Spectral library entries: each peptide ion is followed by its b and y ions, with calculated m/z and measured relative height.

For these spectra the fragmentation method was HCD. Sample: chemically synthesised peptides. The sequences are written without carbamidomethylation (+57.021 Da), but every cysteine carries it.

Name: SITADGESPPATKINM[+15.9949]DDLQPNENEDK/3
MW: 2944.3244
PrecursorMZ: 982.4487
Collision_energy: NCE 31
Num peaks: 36
147.113 3 y1+
201.123 28 b2+
262.140 4 y2+
302.171 19 b3+
373.208 3 b4+
391.182 3 y3+
423.185 2 y7++
488.235 5 b5+
505.225 13 y4+
545.257 1 b6+
634.268 6 y5+
674.299 4 b7+
748.311 4 y6+
761.331 4 b8+
845.364 100 y7+
858.384 1 b9+
909.912 3 y15++
960.436 6 y16++
973.422 9 y8+
995.955 3 y17++
1044.481 12 y18++
1086.506 14 y9+
1093.008 65 y19++
1099.518 4 b21++
1127.521 4 b12+
1136.524 26 y20++
1201.045 3 y21++
1201.533 10 y10+
1221.060 3 b23++
1229.556 13 y22++
1287.069 10 y23++
1316.560 5 y11+
1322.588 7 y24++
1373.111 4 y25++
1429.653 1 y26++
1577.638 4 y13+

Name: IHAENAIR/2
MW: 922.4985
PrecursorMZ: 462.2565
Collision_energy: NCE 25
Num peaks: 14
175.119 3 y1+
251.150 44 b2+
288.203 1 y2+
322.187 8 b3+
359.240 1 y3+
405.714 100 y7++
451.230 2 b4+
473.283 4 y4+
565.273 1 b5+
602.326 12 y5+
636.310 2 b6+
673.363 94 y6+
749.394 1 b7+
810.422 3 y7+

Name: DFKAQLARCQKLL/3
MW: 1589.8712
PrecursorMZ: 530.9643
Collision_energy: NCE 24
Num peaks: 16
132.102 18 y1+
245.186 35 y2+
263.103 12 b2+
391.198 4 b3+
444.758 5 y7++
462.235 8 b4+
465.761 7 b8++
501.300 7 y8++
565.329 19 y9++
600.848 100 y10++
609.806 15 b10++
664.895 87 y11++
673.854 85 b11++
703.377 3 b6+
730.396 22 b12++
738.429 3 y12++

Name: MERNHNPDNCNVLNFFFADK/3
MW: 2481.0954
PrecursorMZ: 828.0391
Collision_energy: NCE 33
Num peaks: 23
147.113 30 y1+
262.140 25 y2+
333.177 32 y3+
391.672 61 b6++
417.191 10 b3+
480.245 36 y4+
497.712 29 b8++
531.234 12 b4+
554.733 17 b9++
627.314 29 y5+
634.748 16 b10++
668.293 51 b5+
691.770 66 b11++
741.304 26 b12++
774.382 20 y6+
782.336 100 b6+
797.846 15 b13++
854.868 21 b14++
888.425 43 y7+
994.416 18 b8+
1001.509 42 y8+
1100.578 13 y9+
1108.459 12 b9+